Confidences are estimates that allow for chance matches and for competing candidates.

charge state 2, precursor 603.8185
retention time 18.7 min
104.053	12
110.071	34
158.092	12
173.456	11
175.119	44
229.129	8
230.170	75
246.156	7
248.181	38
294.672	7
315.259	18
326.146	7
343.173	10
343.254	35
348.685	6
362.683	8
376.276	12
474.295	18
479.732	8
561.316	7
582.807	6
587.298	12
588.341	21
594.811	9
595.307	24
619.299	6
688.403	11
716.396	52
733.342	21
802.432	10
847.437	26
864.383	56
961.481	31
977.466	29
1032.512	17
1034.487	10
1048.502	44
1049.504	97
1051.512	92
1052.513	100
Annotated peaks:
230.17,whole tag
864.38,y7
716.40,b4
175.12,y1
343.25,b1
961.48,b6
847.44,b5
595.31,p-NH3²⁺
733.34,y6
588.34,b3
474.30,b2
315.26,a1
1032.51,b7
158.09,y1-NH3
104.05,M immonium
688.40,a4
343.17,y3-NH3
594.81,p-H2O²⁺
229.13,y2-NH3
246.16,y2
619.30,y5
Suggested sequence: (+229.16)-LMNQMNAR
Reliability: high
PTMs: a TMT 6/10/11-plex tag on the N-terminus
Elemental formula: C46[13C]4H88N15[15N]O14S2
Theoretical neutral mass: 1205.6212 Da
Intensity explained: 49%
Cleavages seen: 7 of 7
From protein: Hydroxysteroid dehydrogenase-like protein 2 (HSDL2, Q6YN16)
Position in protein: 410-417
Order not shown by the fragments: none

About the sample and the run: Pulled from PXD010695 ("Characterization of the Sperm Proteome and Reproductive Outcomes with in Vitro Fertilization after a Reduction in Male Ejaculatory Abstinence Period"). The sample is from Homo sapiens. The sample: material: sperm from semen; clinical group: normal. Peptides were produced with trypsin as the protease. The peptide ions were fragmented by HCD; the mass spectrometer was Orbitrap Fusion.